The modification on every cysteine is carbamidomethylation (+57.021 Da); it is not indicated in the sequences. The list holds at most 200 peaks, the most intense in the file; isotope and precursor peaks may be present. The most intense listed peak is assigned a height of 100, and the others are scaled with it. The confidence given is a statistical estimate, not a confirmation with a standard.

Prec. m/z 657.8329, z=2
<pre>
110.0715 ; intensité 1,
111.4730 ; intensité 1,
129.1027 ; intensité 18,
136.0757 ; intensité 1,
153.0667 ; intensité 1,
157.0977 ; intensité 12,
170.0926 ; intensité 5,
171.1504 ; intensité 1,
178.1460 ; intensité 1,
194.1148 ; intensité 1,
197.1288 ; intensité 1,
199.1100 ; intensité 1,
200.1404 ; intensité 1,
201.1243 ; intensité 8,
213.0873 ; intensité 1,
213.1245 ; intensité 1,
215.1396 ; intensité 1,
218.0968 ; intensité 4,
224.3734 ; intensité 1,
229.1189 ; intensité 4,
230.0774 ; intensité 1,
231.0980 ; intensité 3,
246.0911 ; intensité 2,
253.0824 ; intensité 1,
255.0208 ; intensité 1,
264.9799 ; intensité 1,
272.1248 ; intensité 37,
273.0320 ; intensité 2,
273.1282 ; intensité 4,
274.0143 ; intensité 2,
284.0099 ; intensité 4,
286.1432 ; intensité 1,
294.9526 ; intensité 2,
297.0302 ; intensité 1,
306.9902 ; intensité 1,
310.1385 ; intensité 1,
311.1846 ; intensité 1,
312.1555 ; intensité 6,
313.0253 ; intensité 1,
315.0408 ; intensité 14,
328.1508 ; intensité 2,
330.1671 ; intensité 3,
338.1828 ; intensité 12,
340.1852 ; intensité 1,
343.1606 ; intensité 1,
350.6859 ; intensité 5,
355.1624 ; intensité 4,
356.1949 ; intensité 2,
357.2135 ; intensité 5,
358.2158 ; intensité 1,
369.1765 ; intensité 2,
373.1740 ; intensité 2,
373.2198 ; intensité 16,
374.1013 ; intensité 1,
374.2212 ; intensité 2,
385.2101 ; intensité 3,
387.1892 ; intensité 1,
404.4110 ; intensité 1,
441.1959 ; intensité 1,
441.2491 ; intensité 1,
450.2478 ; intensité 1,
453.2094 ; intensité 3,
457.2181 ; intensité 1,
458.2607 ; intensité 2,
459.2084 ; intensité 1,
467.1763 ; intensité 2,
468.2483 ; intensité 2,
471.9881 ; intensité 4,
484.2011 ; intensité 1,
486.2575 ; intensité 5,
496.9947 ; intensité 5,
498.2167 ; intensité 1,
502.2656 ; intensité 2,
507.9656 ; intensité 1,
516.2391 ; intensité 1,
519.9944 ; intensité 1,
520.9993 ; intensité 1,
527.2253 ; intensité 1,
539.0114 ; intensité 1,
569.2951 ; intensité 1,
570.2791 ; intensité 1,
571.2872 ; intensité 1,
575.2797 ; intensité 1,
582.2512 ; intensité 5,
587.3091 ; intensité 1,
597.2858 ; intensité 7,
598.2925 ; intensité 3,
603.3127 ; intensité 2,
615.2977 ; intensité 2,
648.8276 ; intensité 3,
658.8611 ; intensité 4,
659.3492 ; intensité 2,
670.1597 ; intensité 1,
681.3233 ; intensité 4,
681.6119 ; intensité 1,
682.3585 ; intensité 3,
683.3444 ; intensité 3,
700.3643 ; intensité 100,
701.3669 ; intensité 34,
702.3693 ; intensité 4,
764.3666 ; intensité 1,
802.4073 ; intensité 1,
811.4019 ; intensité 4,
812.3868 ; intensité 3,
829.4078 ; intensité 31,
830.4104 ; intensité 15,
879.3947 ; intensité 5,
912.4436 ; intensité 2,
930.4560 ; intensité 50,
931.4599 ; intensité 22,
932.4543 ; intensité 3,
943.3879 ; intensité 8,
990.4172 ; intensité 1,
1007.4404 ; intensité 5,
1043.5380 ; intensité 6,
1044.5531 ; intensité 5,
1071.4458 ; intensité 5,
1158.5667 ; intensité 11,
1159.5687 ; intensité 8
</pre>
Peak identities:
mz,ion
129.10,a2
157.10,b2
197.13,internal LT-H2O
199.11,internal PT
201.12,internal DL-CO
213.09,internal TE-H2O
215.14,internal LT
229.12,internal DL
231.10,internal TE
272.12,b3
273.13,b3 13C
310.14,internal TEP-H2O
312.16,internal DLT-H2O
328.15,internal TEP
330.17,internal DLT
350.69,y6++
356.19,y3-NH3
357.21,a4
358.22,a4 13C
373.22,y3
374.22,y3 13C
385.21,b4
457.22,y8-NH3++
458.26,a5
459.21,internal DLTE
468.25,b5-H2O
486.26,b5
502.27,y4
587.31,a6
597.29,b6-H2O
598.29,b6-H2O 13C
603.31,y5
615.30,b6
648.83,precursor-H2O++
682.36,y6-H2O
683.34,y6-NH3
700.36,y6
701.37,y6 13C
702.37,y6 13C2
811.40,y7-H2O
812.39,y7-NH3
829.41,y7
830.41,y7 13C
912.44,y8-H2O
930.46,y8
931.46,y8 13C
1043.54,y9
1158.57,y10
1159.57,y10 13C
First choice: GVDLTEPTQ(+0.98)PTR
How sure: near certain, 99%
PTMs: deamidation on Q9 | Calculated mass: 1313.6463 Da | Precursor mass error: +3.8 ppm | Explained intensity: 75% | Bonds covered: 8 of 11

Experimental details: The sample comes from Homo sapiens. Protein cleavage by trypsin. Which fragmentation method? HCD.